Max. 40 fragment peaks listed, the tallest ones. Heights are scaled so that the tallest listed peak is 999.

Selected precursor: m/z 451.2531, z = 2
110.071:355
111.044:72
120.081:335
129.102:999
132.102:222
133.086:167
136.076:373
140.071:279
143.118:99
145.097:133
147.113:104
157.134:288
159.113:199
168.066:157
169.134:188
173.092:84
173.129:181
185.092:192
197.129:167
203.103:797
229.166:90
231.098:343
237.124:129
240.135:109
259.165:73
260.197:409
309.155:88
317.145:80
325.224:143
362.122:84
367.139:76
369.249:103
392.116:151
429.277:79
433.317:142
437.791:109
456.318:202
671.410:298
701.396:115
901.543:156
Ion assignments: {"132.10": "y1 +L", "260.20": "y2 +K", "456.32": "y4 +PV", "671.41": "y7 +AGS", "231.10": "b2 +TE", "203.10": "a2", "325.22": "PVK internal"}
ID: TEAGSPVKL
Estimated confidence: 0.99
Molecular formula: C39H68N10O14
Precursor error: +0.0 ppm
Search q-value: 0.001
Protein match: Z-DNA-binding protein 1 (ZBP1, Q9H171)
Protein's organism: Homo sapiens
Measured neutral mass: 900.492 Da
Residues whose order the peaks leave open: T1-E2, A3-S5, P6-V7

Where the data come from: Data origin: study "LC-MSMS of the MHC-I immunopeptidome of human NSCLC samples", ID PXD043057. Sample organism: Homo sapiens. Sample details: material: lung tumor tissue; clinical group: non-small cell lung carcinoma; extract: MHC class I immunoprecipitation (W6/32), eluted peptides. Protease: none. Instrument for these spectra: orbitrap.